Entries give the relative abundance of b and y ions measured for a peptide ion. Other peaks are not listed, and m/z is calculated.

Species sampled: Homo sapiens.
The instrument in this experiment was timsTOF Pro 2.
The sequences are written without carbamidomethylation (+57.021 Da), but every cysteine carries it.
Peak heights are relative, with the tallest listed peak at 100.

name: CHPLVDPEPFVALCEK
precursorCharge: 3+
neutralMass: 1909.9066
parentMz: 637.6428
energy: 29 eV
peaks:
  298.097: 27  # b2
  361.668: 30  # b6^2+
  395.150: 7  # b3
  410.195: 16  # b7^2+
  436.186: 69  # y3
  474.716: 37  # b8^2+
  482.252: 73  # y8^2+
  508.234: 35  # b4
  523.242: 44  # b9^2+
  549.270: 41  # y4
  596.776: 27  # b10^2+
  607.302: 29  # b5
  620.307: 100  # y5
  719.376: 73  # y6
  722.329: 52  # b6
  819.382: 6  # b7
  866.444: 30  # y7
  948.424: 34  # b8
  963.497: 48  # y8
  1092.539: 13  # y9
  1189.592: 30  # y10

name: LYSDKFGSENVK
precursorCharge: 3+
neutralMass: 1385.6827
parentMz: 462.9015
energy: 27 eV
peaks:
  277.155: 100  # b2
  454.745: 45  # y8^2+
  489.267: 29  # y4
  555.775: 55  # y10^2+
  576.299: 16  # y5
  633.320: 71  # y6
  780.389: 61  # y7
  908.484: 31  # y8
  1023.511: 45  # y9

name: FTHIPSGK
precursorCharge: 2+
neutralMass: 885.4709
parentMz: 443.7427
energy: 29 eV
peaks:
  291.166: 15  # y3
  386.182: 100  # b3
  388.219: 50  # y4
  499.266: 43  # b4
  501.303: 10  # y5
  638.362: 23  # y6
  739.410: 21  # y7

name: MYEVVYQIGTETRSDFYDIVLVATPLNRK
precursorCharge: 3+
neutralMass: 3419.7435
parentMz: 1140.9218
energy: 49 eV
peaks:
  424.154: 76  # b3
  523.222: 32  # b4
  622.291: 16  # b5
  627.394: 59  # y5
  669.909: 100  # y12^2+
  728.441: 13  # y6
  785.354: 51  # b6
  799.478: 63  # y7
  886.912: 28  # b15^2+
  898.547: 55  # y8
  913.412: 27  # b7
  1011.631: 13  # y9
  1041.978: 13  # b17^2+
  1083.518: 57  # b9
  1099.491: 16  # b18^2+
  1156.033: 35  # b19^2+
  1198.134: 63  # y21^2+
  1318.706: 32  # y23^2+
  1338.810: 45  # y12
  1397.686: 16  # b24^2+
  1400.237: 71  # y24^2+
  1449.772: 55  # y25^2+
  1499.306: 17  # y26^2+